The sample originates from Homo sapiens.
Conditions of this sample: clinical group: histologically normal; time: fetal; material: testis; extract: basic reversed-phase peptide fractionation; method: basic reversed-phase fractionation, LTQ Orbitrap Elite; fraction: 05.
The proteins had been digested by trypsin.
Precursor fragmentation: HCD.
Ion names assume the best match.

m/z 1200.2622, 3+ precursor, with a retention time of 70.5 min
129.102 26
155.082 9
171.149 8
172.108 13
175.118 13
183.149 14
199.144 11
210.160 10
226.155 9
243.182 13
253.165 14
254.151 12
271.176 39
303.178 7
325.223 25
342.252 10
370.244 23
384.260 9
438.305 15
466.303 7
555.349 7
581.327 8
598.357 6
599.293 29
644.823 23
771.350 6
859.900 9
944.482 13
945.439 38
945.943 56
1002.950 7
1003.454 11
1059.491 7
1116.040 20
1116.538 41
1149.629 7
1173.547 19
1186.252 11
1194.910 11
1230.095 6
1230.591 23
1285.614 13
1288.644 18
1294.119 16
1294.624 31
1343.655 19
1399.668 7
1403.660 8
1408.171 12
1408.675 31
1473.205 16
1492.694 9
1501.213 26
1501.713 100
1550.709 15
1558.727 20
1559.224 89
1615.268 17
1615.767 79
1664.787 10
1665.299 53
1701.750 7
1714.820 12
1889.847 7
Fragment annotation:
m/z 175.118: y1
m/z 599.293: y4
m/z 1288.644: y10
m/z 644.823: y10^2+
m/z 1403.660: y11
m/z 1889.847: y16
m/z 945.439: y16^2+
m/z 1002.950: y17^2+
m/z 1059.491: y18^2+
m/z 1116.040: y19^2+
m/z 1173.547: y20^2+
m/z 1230.095: y21^2+
m/z 1294.119: y22^2+
m/z 1343.655: y23^2+
m/z 1408.171: y24^2+
m/z 1501.213: y26^2+
m/z 1558.727: y27^2+
m/z 1615.268: y28^2+
m/z 1664.787: y29^2+
m/z 172.108: b1
m/z 271.176: b2
m/z 370.244: b3
m/z 598.357: b5
m/z 1285.614: y22-NH3^2+
m/z 1399.668: y24-NH3^2+
m/z 1492.694: y26-NH3^2+
m/z 253.165: b2-H2O
m/z 254.151: b2-NH3
m/z 466.303: b4-NH3
m/z 581.327: b5-NH3
m/z 243.182: a2
m/z 342.252: a3
m/z 945.943: y16^2+ isotope
m/z 1003.454: y17^2+ isotope
m/z 1116.538: y19^2+ isotope
m/z 1294.624: y22^2+ isotope
m/z 1408.675: y24^2+ isotope
Putative IDs: {"(carb)-KVVLDGEEVQIDILDTAGQEDYAAIRDNYFR": "firm"}
Observed mass: 3597.765 Da; Order taken from the database: G6-E7, T16-E20, Y22-D27, N28-F30